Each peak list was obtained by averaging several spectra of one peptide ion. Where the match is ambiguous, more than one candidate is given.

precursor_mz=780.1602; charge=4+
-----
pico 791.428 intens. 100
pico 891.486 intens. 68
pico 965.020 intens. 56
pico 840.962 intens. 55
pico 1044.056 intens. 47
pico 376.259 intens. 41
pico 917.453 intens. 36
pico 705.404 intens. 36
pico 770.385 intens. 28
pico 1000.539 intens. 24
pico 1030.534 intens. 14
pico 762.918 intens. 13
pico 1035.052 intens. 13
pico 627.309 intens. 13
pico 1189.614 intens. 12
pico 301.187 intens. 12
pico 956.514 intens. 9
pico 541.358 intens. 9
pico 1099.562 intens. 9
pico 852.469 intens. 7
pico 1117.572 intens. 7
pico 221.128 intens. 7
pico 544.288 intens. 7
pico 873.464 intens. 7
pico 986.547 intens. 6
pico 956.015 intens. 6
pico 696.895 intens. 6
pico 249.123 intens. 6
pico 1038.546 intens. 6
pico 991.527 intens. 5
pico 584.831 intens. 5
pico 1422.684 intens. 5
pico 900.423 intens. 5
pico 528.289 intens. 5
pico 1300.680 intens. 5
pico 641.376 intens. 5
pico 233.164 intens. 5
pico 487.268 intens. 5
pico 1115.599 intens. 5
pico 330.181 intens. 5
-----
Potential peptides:
1. KLN(+0.98)MGPEFLSAFTVGDQLLWGAAEPLRR, probability 90%
Formula: C142H221N37O40S; Calculated mass: 3116.6117 Da; Organism: Escherichia coli
Identified fragments:
791.428: y14^2
891.486: y16^2
965.020: y17^2
840.962: y15^2
1044.056: y19^2
705.404: y12^2
1000.539: y18^2
762.918: y13^2
1035.052: y19-18^2
956.514: y17-17^2
541.358: y4
852.469: y8-17
221.128: int(FT-28)
956.015: y17-18^2
696.895: y12-17^2
249.123: int(FT)
1038.546: y9-17
991.527: y18-18^2
584.831: y10^2
900.423: b8-18
528.289: y9^2
641.376: y11^2

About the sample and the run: Origin (species): Escherichia coli. Ion dissociation was performed by HCD.